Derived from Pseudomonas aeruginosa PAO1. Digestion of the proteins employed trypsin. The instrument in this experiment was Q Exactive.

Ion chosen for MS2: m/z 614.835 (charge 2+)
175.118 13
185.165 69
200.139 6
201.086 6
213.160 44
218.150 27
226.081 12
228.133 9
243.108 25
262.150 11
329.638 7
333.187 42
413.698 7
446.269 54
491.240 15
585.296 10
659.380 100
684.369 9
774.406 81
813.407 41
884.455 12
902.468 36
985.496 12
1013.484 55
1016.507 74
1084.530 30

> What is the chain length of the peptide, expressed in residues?
Length: 12 residues.

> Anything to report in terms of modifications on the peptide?
Modifications to report: none.

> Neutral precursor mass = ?
Mass (neutral) 1227.655 Da, computed as (m/z − 1.00728) × 2.

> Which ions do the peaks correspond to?
175.118 → y1 +R
262.150 → y2 +S
333.187 → y3 +A
446.269 → y4 +L
659.380 → y7 +GGV
774.406 → y8 +D
902.468 → y9 +Q
1016.507 → y10 +N
213.160 → b2 +VL
884.455 → y9-H2O
185.165 → a2
200.139 → internal LN-CO
228.133 → internal LN
243.108 → internal NQ

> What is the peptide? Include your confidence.
#1 VLNQDGGVLASR - 99%
Likely interfering peptide: RVEAEVEAEAK (2+, m/z 615.82): y2 218.150, b5 585.296, b6 684.369, b7 813.407, b9 1013.484, b10 1084.530